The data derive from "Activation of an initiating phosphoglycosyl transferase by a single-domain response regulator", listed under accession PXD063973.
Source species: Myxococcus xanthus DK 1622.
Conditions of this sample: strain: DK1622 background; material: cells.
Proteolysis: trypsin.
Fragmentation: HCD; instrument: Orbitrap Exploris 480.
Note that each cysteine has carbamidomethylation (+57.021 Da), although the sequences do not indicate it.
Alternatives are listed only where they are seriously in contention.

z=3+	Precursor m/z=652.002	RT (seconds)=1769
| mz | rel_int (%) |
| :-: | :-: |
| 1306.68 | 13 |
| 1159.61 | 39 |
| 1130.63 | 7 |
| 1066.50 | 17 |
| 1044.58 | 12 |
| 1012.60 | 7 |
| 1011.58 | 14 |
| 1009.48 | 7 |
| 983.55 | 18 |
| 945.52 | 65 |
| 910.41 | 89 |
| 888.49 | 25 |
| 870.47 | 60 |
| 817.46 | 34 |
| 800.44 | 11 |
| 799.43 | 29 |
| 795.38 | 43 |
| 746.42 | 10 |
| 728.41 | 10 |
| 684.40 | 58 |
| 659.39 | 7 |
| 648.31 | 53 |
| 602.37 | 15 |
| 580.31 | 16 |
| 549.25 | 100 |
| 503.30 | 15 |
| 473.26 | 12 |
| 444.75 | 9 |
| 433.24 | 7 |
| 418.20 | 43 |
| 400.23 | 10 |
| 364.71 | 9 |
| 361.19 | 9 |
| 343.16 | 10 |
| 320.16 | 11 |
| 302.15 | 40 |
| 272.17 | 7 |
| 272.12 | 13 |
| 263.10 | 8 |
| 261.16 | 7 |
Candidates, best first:
1. KGAFVVGSAAGVDFVMGDAR: 99%
Mods: none; Molecular formula: C86H136N24O26S; Monoisotopic mass: 1952.9778 Da; Intensity explained: 71%; Cleavages seen: 12 of 19; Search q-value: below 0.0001; Source protein: FHA domain/TonB domain protein (MXAN_4867, Q1D2U8); Species: Myxococcus xanthus; Measured neutral mass: 1952.984 Da; Order taken from the database: K1-V5, G17-R20
Labelled peaks: 263.10 = internal DF, 272.12 = internal GVD, 343.16 = internal AGVD, 364.71 = b8-H2O++, 400.23 = b9-H2O++, 418.20 = y4, 444.75 = b10++, 473.26 = b11++, 503.30 = b5, 549.25 = y5, 580.31 = b13++, 602.37 = b6, 648.31 = y6, 659.39 = b7, 728.41 = b8-H2O, 746.42 = b8, 795.38 = y7, 817.46 = b9, 888.49 = b10, 910.41 = y8, 945.52 = b11, 1009.48 = y9, 1044.58 = b12, 1066.50 = y10, 1159.61 = b13, 1306.68 = b14
Probably mixed in: ATFIADPEGIIR/2 at m/z 651.86, with 320.16 = b3, 433.24 = b4, 684.40 = y6, 799.43 = y7, 870.47 = y8, 983.55 = y9, 1130.63 = y10